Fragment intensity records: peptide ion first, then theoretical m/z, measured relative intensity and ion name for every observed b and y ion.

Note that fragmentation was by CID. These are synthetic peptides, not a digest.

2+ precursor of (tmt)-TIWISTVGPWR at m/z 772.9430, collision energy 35
<peaks>
* 331.218 -> 40 "b1";
* 401.714 -> 1 "y7++";
* 444.302 -> 46 "b2";
* 458.251 -> 9 "y3";
* 515.273 -> 26 "y4";
* 614.341 -> 15 "y5";
* 630.381 -> 62 "b3";
* 715.389 -> 24 "y6";
* 743.465 -> 50 "b4";
* 802.421 -> 66 "y7";
* 830.497 -> 17 "b5";
* 915.505 -> 63 "y8";
* 931.545 -> 21 "b6";
* 1030.613 -> 22 "b7";
* 1087.635 -> 37 "b8";
* 1101.584 -> 100 "y9";
* 1214.668 -> 53 "y10";
* 1370.767 -> 10 "b10"
</peaks>

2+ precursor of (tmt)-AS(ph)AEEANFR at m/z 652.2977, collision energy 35
<peaks>
* 301.207 -> 15 "b1";
* 322.187 -> 9 "y2";
* 436.230 -> 9 "y3";
* 468.206 -> 14 "b2";
* 507.267 -> 69 "y4";
* 539.243 -> 3 "b3";
* 636.310 -> 41 "y5";
* 668.285 -> 14 "b4";
* 765.353 -> 22 "y6";
* 797.328 -> 31 "b5";
* 836.390 -> 100 "y7";
* 868.365 -> 7 "b6";
* 982.408 -> 11 "b7";
* 1003.388 -> 6 "y8";
* 1129.476 -> 7 "b8"
</peaks>

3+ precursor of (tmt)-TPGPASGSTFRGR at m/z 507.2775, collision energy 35
<peaks>
* 175.119 -> 3 "y1";
* 232.140 -> 3 "y2";
* 268.159 -> 1 "y4++";
* 318.682 -> 3 "y5++";
* 331.218 -> 18 "b1";
* 362.198 -> 5 "y6++";
* 390.709 -> 6 "y7++";
* 434.225 -> 5 "y8++";
* 469.744 -> 1 "y9++";
* 485.292 -> 39 "b3";
* 518.270 -> 9 "y10++";
* 535.310 -> 3 "y4";
* 546.781 -> 5 "y11++";
* 595.307 -> 100 "y12++";
* 636.358 -> 4 "y5";
* 644.846 -> 5 "b11++";
* 653.382 -> 11 "b5";
* 673.357 -> 13 "b12++";
* 723.390 -> 1 "y6";
* 740.414 -> 3 "b6";
* 780.411 -> 2 "y7";
* 797.435 -> 2 "b7";
* 867.443 -> 2 "y8"
</peaks>

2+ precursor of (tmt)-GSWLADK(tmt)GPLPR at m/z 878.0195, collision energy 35
<peaks>
* 272.172 -> 1 "y2";
* 287.192 -> 1 "b1";
* 374.224 -> 3 "b2";
* 448.798 -> 17 "y6++";
* 482.309 -> 2 "y4";
* 506.311 -> 1 "y7++";
* 539.330 -> 6 "y5";
* 541.830 -> 1 "y8++";
* 560.303 -> 9 "b3";
* 598.372 -> 1 "y9++";
* 637.369 -> 2 "b8++";
* 673.387 -> 10 "b4";
* 685.895 -> 3 "b9++";
* 691.411 -> 3 "y10++";
* 734.927 -> 1 "y11++";
* 742.437 -> 13 "b10++";
* 744.424 -> 6 "b5";
* 790.964 -> 4 "b11++";
* 859.451 -> 92 "b6";
* 896.588 -> 100 "y6";
* 1011.615 -> 6 "y7";
* 1082.652 -> 11 "y8";
* 1195.736 -> 5 "y9";
* 1216.709 -> 4 "b7";
* 1273.730 -> 2 "b8";
* 1381.815 -> 3 "y10";
* 1468.847 -> 2 "y11";
* 1483.867 -> 4 "b10";
* 1580.920 -> 2 "b11"
</peaks>

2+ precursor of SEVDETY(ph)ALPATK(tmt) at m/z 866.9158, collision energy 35
<peaks>
* 376.276 -> 5 "y1";
* 431.177 -> 1 "b4";
* 477.323 -> 3 "y2";
* 548.361 -> 2 "y3";
* 560.220 -> 1 "b5";
* 645.413 -> 100 "y4";
* 661.268 -> 1 "b6";
* 709.344 -> 1 "y10++";
* 758.497 -> 10 "y5";
* 829.534 -> 10 "y6";
* 904.297 -> 3 "b7";
* 975.334 -> 7 "b8";
* 1072.564 -> 5 "y7";
* 1088.418 -> 35 "b9";
* 1173.612 -> 4 "y8";
* 1256.508 -> 2 "b11";
* 1357.556 -> 2 "b12"
</peaks>

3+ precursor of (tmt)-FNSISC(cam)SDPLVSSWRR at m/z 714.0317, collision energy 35
<peaks>
* 377.239 -> 1 "b1";
* 395.720 -> 1 "y6++";
* 452.262 -> 1 "y7++";
* 491.282 -> 5 "b2";
* 500.788 -> 100 "y8++";
* 517.299 -> 1 "y3";
* 578.314 -> 3 "b3";
* 691.398 -> 8 "b4";
* 778.430 -> 3 "b5";
* 790.432 -> 2 "y6";
* 825.407 -> 1 "y14++";
* 882.428 -> 2 "y15++";
* 983.488 -> 10 "b15++";
* 1000.569 -> 3 "y8";
* 1140.519 -> 52 "b8"
</peaks>

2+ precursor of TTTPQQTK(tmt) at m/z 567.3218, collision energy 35
<peaks>
* 376.276 -> 8 "y1";
* 415.750 -> 100 "y5++";
* 466.274 -> 40 "y6++";
* 477.323 -> 9 "y2";
* 529.262 -> 2 "b5";
* 605.382 -> 7 "y3";
* 657.320 -> 3 "b6";
* 733.441 -> 1 "y4";
* 758.368 -> 2 "b7";
* 830.493 -> 12 "y5";
* 931.541 -> 1 "y6"
</peaks>

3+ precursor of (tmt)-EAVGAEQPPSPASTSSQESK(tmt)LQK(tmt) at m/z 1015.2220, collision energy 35
<peaks>
* 359.213 -> 3 "b1";
* 376.276 -> 5 "y1";
* 430.250 -> 6 "b2";
* 504.334 -> 3 "y2";
* 529.318 -> 8 "b3";
* 531.358 -> 4 "y5++";
* 586.340 -> 5 "b4";
* 617.418 -> 3 "y3";
* 657.377 -> 7 "b5";
* 659.908 -> 2 "y7++";
* 703.424 -> 2 "y8++";
* 746.940 -> 1 "y9++";
* 786.419 -> 18 "b6";
* 797.464 -> 2 "y10++";
* 840.980 -> 3 "y11++";
* 876.499 -> 1 "y12++";
* 914.478 -> 43 "b7";
* 925.025 -> 10 "y13++";
* 968.541 -> 6 "y14++";
* 974.676 -> 3 "y4";
* 1017.068 -> 1 "y15++";
* 1061.708 -> 4 "y5";
* 1065.594 -> 100 "y16++";
* 1129.623 -> 3 "y17++";
* 1190.751 -> 2 "y6";
* 1194.145 -> 7 "y18++";
* 1195.616 -> 6 "b10";
* 1214.124 -> 4 "b20++";
* 1229.663 -> 3 "y19++";
* 1258.174 -> 16 "y20++";
* 1270.666 -> 4 "b21++";
* 1307.708 -> 7 "y21++";
* 1318.809 -> 1 "y7";
* 1334.695 -> 8 "b22++";
* 1343.227 -> 6 "y22++";
* 1363.706 -> 1 "b12";
* 1405.842 -> 2 "y8";
* 1492.874 -> 3 "y9";
* 1593.921 -> 1 "y10";
* 1680.953 -> 2 "y11";
* 1849.043 -> 2 "y13"
</peaks>

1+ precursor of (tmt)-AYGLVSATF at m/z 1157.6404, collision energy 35
<peaks>
* 464.271 -> 15 "b2";
* 521.292 -> 29 "b3";
* 634.376 -> 68 "b4";
* 733.445 -> 87 "b5";
* 820.477 -> 62 "b6";
* 857.440 -> 4 "y8";
* 891.514 -> 53 "b7";
* 992.561 -> 100 "b8"
</peaks>

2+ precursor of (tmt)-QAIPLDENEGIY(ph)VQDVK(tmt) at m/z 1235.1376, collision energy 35
<peaks>
* 358.229 -> 10 "b1";
* 376.276 -> 15 "y1";
* 429.266 -> 43 "b2";
* 475.344 -> 33 "y2";
* 542.350 -> 100 "b3";
* 590.371 -> 9 "y3";
* 639.403 -> 2 "b4";
* 718.430 -> 9 "y4";
* 737.363 -> 2 "y10++";
* 752.487 -> 9 "b5";
* 801.884 -> 2 "y11++";
* 817.498 -> 9 "y5";
* 859.398 -> 2 "y12++";
* 867.514 -> 73 "b6";
* 915.940 -> 3 "y13++";
* 964.466 -> 5 "y14++";
* 996.556 -> 17 "b7";
* 1021.008 -> 4 "y15++";
* 1056.527 -> 2 "y16++";
* 1060.528 -> 29 "y6";
* 1110.599 -> 17 "b8";
* 1173.612 -> 22 "y7";
* 1239.642 -> 5 "b9";
* 1296.663 -> 8 "b10";
* 1359.676 -> 2 "y9";
* 1409.747 -> 19 "b11";
* 1473.719 -> 13 "y10";
* 1602.761 -> 15 "y11";
* 1652.777 -> 4 "b12";
* 1717.788 -> 8 "y12";
* 1751.845 -> 5 "b13";
* 1830.872 -> 18 "y13";
* 1879.904 -> 3 "b14";
* 1927.925 -> 70 "y14";
* 1994.931 -> 20 "b15"
</peaks>